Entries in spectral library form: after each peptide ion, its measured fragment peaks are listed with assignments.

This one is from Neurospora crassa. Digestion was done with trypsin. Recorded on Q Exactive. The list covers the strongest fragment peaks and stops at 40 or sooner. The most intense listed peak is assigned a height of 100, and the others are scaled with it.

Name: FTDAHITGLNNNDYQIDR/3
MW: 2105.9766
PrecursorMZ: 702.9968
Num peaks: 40
104.0540 19
110.0720 41 H immonium
120.0810 100 F immonium
129.1030 19
136.0760 33 Y immonium
171.1500 77
175.1200 74 y(1)
176.1080 29
199.1090 49
199.1440 43
212.0670 15
221.1290 19 a(2)
227.1030 35
229.0940 17 NN internal
276.1670 89
290.1450 21 y(2)
324.1320 19 DAH internal
342.1300 65
403.2320 44 y(3)
473.1680 16
492.2410 17
514.2670 23 y(4)-NH3
531.2890 47 y(4)
544.2510 17 a(5)
572.2470 30 b(5)
603.2780 29
620.3010 27 y(16)+++
685.3280 21 b(6)
687.3810 15
694.3540 60 y(5)
733.3880 46
809.3830 39 y(6)
843.4040 24 b(8)
864.4300 26
923.4260 20 y(7)
944.5190 25
979.4560 67
1108.4930 30
1109.4780 17
1205.5551 44
Chance of being right: 99%

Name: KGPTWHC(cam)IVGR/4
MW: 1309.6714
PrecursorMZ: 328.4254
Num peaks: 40
100.0510 8
102.0550 10
110.0720 21 H immonium
115.0870 8
116.0710 8
120.0810 16
129.1030 100
130.0650 10
133.0430 14 C(cam) immonium
136.0760 33
147.1130 7
158.0930 21 y(1)-NH3
159.0920 11 W immonium
172.1090 10
173.0920 7
175.1200 38 y(1)
185.1660 7
186.1240 9 b(2)
197.1650 8
215.1140 16 y(2)-NH3
223.1080 16
229.1550 8
232.1410 73 y(2)
246.1820 29
249.1600 9
252.0980 8
298.0960 7
310.1880 10
313.2240 15
324.1460 9
331.2100 18 y(3)
340.1870 8
359.2650 8
379.2090 25
442.2740 8
522.3150 15
542.2730 21
604.3200 8 y(5)
619.3640 6
707.3560 9 b(6)
Chance of being right: 99%

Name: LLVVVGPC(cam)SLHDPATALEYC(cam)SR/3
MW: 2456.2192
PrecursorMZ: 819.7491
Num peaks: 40
110.0720 19 H immonium
120.0810 15
129.1030 18
130.0660 16
130.0860 8
136.0760 9 Y immonium
147.1130 12
159.0920 20
171.1490 20 VV-CO internal
175.1190 10 y(1)
185.1650 10 LV-CO internal
199.1450 18 VV internal
199.1810 71 a(2)
213.1610 16 LV internal
227.1760 100 b(2)
234.1240 9
248.1610 9
253.0940 14 HD internal
258.0920 6 PC(cam) internal
281.2230 8
301.1870 8
312.2280 13 LVV internal
315.1130 7 GPC(cam) internal
326.2450 49 b(3)
397.3190 8 a(4)
425.3130 14 b(4)
585.2470 16 y(4)
652.2970 13
710.2960 10 PC(cam)SLHD internal
714.2900 10 y(5)
767.3120 15
827.3720 9 y(6)
898.4070 7 y(7)
938.9270 7 y(16)++
967.4340 15 y(17)++
999.4540 9 y(8)
1016.9620 9 y(18)++
1167.5480 81 y(10)
1282.5830 17 y(11)
1419.6379 14 y(12)
Chance of being right: 99%